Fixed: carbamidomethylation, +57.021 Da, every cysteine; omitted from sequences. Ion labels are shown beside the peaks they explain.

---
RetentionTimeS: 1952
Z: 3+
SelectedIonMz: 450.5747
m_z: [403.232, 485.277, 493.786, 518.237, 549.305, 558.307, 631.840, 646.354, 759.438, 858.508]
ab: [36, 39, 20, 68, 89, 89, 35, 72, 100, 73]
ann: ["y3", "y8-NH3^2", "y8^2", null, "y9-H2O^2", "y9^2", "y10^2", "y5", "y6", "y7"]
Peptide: SFEQVLKDIDR [almost certain, 99%]
PTMs: none | Molecular formula: C59H96N16O20 | Error: +2.7 ppm | Share of listed intensity explained: 89% | Bonds covered: 7 of 10 | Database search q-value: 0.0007 | Stretches of unproven order: K7-D8, I9-R11

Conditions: Sample organism: Arabidopsis thaliana. The protein sample was treated with trypsin for digestion. These spectra were measured on Q Exactive.